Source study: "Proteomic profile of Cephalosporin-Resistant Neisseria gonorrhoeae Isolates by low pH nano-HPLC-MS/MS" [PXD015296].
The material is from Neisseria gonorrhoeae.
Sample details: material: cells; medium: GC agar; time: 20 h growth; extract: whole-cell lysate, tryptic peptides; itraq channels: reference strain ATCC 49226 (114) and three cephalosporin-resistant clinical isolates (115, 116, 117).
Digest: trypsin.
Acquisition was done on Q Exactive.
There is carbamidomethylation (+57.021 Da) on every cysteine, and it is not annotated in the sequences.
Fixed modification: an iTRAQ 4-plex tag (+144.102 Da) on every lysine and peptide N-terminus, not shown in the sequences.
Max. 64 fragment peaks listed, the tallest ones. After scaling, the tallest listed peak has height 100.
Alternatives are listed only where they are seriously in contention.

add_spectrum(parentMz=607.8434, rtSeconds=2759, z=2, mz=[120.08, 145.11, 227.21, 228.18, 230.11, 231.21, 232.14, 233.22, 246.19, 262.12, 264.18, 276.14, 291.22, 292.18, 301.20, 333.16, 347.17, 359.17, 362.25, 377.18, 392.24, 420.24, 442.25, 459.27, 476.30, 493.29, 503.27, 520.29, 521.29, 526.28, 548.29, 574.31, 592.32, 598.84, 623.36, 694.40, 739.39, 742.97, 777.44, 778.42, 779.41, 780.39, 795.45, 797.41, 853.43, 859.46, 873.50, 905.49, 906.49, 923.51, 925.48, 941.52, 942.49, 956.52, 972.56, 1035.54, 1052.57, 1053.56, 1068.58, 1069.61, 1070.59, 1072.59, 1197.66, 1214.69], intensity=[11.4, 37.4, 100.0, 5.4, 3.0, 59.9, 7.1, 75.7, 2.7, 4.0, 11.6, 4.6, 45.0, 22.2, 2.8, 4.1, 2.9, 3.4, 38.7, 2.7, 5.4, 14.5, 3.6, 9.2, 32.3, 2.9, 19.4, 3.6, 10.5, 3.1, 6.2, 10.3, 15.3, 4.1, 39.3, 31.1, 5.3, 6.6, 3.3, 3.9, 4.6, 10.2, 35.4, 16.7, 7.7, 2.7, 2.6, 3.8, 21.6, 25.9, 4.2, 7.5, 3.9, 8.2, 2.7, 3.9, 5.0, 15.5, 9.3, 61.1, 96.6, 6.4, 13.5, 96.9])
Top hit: FQTAFNAK
Estimated probability: 99%
PTMs: only the fixed ones
Precursor mass error: +1.9 ppm
Intensity explained: 50%
Cleavages seen: 7 of 7
Protein's organism: Neisseria gonorrhoeae
Measured neutral mass: 1213.672 Da
Order taken from the database: none
Fragment annotation: 120.08 = immonium F, 145.11 = whole tag, 264.18 = a1, 291.22 = y1, 292.18 = b1, 333.16 = internal AFN, 362.25 = y2, 392.24 = a2, 420.24 = b2, 459.27 = y3-NH3, 476.30 = y3, 493.29 = a3, 503.27 = b3-H2O, 521.29 = b3, 574.31 = b4-H2O, 592.32 = b4, 598.84 = parent-H2O(2+), 623.36 = y4, 694.40 = y5, 739.39 = b5, 777.44 = y6-H2O, 778.42 = y6-NH3, 795.45 = y6, 853.43 = b6, 905.49 = y7-H2O, 906.49 = y7-NH3, 923.51 = y7, 1214.69 = parent